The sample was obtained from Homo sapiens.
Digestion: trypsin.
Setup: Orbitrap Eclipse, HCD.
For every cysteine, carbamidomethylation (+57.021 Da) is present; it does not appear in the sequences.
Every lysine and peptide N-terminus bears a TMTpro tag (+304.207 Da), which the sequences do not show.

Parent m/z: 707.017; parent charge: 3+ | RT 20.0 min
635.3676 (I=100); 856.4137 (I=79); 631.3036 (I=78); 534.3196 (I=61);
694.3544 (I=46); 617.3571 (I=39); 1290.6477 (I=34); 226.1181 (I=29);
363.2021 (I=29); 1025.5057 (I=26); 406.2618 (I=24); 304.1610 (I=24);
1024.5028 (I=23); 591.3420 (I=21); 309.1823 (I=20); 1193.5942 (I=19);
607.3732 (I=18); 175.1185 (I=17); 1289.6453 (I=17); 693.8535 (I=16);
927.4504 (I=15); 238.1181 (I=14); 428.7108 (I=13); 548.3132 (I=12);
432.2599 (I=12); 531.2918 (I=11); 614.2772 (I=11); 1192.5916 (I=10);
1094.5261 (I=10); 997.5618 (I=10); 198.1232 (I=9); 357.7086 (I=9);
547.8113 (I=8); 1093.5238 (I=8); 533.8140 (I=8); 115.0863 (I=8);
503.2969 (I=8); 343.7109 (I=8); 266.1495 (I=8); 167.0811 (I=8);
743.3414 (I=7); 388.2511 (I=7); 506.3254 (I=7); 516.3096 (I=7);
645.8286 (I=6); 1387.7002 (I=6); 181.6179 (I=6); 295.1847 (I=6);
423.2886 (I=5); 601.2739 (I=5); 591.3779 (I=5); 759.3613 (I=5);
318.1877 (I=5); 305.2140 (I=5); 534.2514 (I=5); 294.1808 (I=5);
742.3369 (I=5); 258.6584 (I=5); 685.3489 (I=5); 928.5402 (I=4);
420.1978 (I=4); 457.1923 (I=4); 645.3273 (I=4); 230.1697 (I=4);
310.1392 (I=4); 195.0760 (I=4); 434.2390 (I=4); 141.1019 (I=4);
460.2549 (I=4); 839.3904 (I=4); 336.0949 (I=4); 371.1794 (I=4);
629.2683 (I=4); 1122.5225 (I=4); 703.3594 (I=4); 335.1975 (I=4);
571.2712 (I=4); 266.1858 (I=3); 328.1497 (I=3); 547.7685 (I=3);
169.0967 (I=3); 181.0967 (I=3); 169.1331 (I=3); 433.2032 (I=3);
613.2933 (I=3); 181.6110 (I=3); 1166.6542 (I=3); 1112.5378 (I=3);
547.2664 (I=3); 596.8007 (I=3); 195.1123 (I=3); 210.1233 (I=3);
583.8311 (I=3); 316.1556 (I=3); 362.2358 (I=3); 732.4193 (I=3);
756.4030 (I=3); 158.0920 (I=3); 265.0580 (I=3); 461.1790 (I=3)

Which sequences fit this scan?
TQTPPVS[Phospho]PAPQPTEER, probability 99%

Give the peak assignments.
175.1185  y1
304.1610  y2
433.2032  y3
534.2514  y4
631.3036  y5
316.1556  y5++
759.3613  y6
856.4137  y7
428.7108  y7++
927.4504  y8
1024.5028  y9
406.2618  b1
534.3196  b2
635.3676  b3
732.4193  b4
928.5402  b6
1192.5916  b8
158.0920  y1-NH3
613.2933  y5-H2O
614.2772  y5-NH3
742.3369  y6-NH3
371.1794  y6-H2O++
839.3904  y7-NH3
420.1978  y7-NH3++
1093.5238  y10-H3PO4
547.2664  y10-H3PO4++
596.8007  y11-H3PO4++
1289.6453  y12-H3PO4
645.3273  y12-H3PO4++
693.8535  y13-H3PO4++
516.3096  b2-H2O
617.3571  b3-H2O
997.5618  b7-H3PO4
506.3254  a2
607.3732  a3
141.1019  int(PA-CO)
169.0967  int(PA)
195.1123  int(PP)
198.1232  int(PQ-CO)
226.1181  int(PQ)
265.0580  int(S[Phospho]P)
266.1495  int(PAP)
294.1808  int(PPV)
310.1392  int(PTE-H2O)
328.1497  int(PTE)
336.0949  int(S[Phospho]PA)
457.1923  int(PTEE)
461.1790  int(PPVS[Phospho])
629.2683  int(PPVS[Phospho]PA)
305.2140  whole tag
547.7685  y10-H3PO4++ M+1
645.8286  y12-H3PO4++ M+1
1025.5057  y9 M+1
1094.5261  y10-H3PO4 M+1

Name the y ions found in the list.
y1, y2, y3, y4, y5, y6, y7, y8 and y9.